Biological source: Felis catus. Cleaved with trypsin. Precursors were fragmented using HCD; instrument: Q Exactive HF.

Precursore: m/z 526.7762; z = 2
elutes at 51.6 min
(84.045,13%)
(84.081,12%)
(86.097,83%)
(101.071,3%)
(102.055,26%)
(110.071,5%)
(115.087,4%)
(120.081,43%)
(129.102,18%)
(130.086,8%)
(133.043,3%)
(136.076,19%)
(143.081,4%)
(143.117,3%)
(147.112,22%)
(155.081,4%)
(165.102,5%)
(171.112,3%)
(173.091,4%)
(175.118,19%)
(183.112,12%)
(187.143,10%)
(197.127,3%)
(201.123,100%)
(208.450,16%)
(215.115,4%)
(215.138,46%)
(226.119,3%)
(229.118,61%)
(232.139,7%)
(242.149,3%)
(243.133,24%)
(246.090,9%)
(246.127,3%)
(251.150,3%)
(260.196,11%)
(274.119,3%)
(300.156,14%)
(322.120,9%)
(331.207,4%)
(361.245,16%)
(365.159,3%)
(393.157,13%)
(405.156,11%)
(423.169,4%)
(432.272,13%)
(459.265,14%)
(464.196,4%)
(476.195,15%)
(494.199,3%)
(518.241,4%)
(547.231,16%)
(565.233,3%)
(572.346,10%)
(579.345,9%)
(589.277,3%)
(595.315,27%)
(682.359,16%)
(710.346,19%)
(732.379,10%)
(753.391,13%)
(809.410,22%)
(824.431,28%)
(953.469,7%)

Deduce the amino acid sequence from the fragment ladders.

Precursor m/z = 526.7762, charge = 2+, neutral mass = 1051.538 Da.

The y ions, taken from the C-terminus, build up from water plus a proton (19.018):
y1 147.112: +128.094 = K
y2 260.196: +113.084 = L/I
y3 361.245: +101.049 = T
y5 579.345: +218.100 = a gap that fits A + F (order open)
y6 682.359: +103.014 = C
y7 753.391: +71.032 = A
y8 824.431: +71.040 = A
y9 953.469: +129.038 = E
From the end of the y ladder to the whole peptide (MH+): 99.08 = V

b series (read from the N-terminus; start 1.007, a proton):
b2 229.118: +228.111 = a gap that fits D + L/I, or E + V, or M + P (order open)
b3 300.156: +71.038 = A

These steps get as far as VEAAC[218.100 Da]TLK, leaving the gaps open. L is written for L/I.

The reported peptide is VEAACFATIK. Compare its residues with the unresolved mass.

FA accounts for the 218.100 gap (calc. 218.106).
The whole peptide comes to 1051.537 Da, against 1051.538 measured.

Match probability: 0.99
Fragment ions:
201.123 → a2
86.097 → immonium L/I
229.118 → b2
215.138 → internal-TI
120.081 → immonium F
824.431 → y8
102.055 → immonium E
147.112 → y1
129.102 → y1-H2O
682.359 → y6
361.245 → y3
300.156 → b3
393.157 → internal-AACF
753.391 → y7
84.045 → immonium E-H2O
84.081 → immonium K-NH3
260.196 → y2
187.143 → internal-TI-CO
246.090 → internal-AAC
579.345 → y5
322.120 → internal-ACF
130.086 → y1-NH3
953.469 → y9
115.087 → internal-AA-CO
173.091 → internal-AT
143.081 → internal-AA
423.169 → internal-CFAT
155.081 → internal-AT-H2O
197.127 → internal-TI-H2O